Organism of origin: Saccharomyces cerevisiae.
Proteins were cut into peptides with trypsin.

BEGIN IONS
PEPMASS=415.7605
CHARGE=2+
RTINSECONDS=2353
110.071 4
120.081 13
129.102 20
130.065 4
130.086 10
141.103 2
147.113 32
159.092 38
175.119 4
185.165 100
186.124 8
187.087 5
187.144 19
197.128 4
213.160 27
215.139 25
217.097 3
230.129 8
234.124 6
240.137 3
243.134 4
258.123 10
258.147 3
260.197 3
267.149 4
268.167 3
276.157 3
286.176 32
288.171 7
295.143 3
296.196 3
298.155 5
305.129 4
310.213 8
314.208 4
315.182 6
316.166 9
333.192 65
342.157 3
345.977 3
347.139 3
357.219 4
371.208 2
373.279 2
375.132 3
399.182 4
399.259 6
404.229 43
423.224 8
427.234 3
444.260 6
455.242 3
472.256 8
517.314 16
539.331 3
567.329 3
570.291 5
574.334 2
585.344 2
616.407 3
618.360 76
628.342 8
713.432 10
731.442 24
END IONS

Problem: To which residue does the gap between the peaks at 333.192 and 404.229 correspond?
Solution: A difference of 71.037 is observed; it matches alanine (A), residue mass 71.037.

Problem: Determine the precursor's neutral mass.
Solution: First m/z − 1.00728, then × 2: 829.506 Da.

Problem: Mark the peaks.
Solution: {"129.10": "y1-H2O", "130.09": "y1-NH3", "147.11": "y1", "159.09": "imm W", "185.17": "a2", "187.14": "LT-CO internal", "197.13": "LT-H2O internal", "213.16": "b2", "215.14": "LT internal", "230.13": "AW-CO internal", "258.12": "AW internal", "268.17": "TLA-H2O internal", "286.18": "TLA internal", "296.20": "b3-H2O", "314.21": "b3", "315.18": "y2-H2O", "316.17": "y2-NH3", "333.19": "y2", "357.22": "y6-H2O^2+", "371.21": "LAW internal", "399.26": "LTLA internal", "404.23": "y3", "472.26": "TLAW internal", "517.31": "y4", "618.36": "y5", "713.43": "y6-H2O", "731.44": "y6"}

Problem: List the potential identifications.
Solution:
1) VLTLAWK (confidence 0.99)

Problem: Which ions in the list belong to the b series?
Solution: b2 and b3.

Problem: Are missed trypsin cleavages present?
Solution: No.

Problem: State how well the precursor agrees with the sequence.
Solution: The theoretical m/z is 415.7604, which gives an error of +0.3 ppm.